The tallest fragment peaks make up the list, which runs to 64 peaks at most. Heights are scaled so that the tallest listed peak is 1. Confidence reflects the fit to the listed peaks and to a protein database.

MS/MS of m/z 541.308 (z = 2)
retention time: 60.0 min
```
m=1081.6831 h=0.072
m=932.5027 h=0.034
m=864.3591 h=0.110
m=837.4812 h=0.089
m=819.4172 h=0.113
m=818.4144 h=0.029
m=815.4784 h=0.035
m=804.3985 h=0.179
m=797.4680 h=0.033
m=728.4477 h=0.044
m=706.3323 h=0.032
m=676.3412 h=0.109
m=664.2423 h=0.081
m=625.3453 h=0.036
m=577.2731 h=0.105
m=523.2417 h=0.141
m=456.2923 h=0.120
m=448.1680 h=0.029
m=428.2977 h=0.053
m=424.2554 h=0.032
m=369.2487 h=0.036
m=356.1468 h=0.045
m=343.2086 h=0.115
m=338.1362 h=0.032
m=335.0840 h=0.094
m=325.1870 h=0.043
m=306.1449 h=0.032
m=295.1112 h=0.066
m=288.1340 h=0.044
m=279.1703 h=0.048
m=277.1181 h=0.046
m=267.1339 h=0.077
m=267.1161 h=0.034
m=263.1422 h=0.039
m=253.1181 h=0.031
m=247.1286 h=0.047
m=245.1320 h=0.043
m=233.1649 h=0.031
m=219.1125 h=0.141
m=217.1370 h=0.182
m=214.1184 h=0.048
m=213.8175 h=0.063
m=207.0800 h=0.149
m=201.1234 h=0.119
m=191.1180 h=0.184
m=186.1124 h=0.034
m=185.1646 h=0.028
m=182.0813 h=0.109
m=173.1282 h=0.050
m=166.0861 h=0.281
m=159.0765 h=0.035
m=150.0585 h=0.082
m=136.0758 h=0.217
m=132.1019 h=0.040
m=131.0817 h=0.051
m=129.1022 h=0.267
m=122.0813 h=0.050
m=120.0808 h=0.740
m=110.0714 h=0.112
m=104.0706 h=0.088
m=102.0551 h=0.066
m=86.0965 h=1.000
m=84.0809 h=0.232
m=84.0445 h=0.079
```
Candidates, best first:
  MIIRTLSTF (95%)
Modifications: none
Formula: C49H84N12O13S
Theoretical neutral mass: 1080.6002 Da
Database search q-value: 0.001
Identified fragments: 86.0965 -> immonium L/I, 120.0808 -> immonium F, 166.0861 -> y1, 217.1370 -> a2, 245.1320 -> b2, 267.1339 -> y2, 728.4477 -> b6, 797.4680 -> b7-H2O, 815.4784 -> b7, 837.4812 -> y7

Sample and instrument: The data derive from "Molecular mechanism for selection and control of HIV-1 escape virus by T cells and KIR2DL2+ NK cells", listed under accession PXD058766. Organisms in this study: Homo sapiens and Human immunodeficiency virus 1. Sample details: strain: CD4.221-C*12:02; material: B lymphoblastoid cells; treatment: HIV-1 NL4-3 PolV472A infection; genotype: virus Pol V472A mutant; time: 3 days post infection; extract: HLA class I peptides (W6/32 immunoprecipitation); fraction: odd fraction pool. Which protease was used? None; the peptides were measured undigested. Instrument = Q Exactive HF.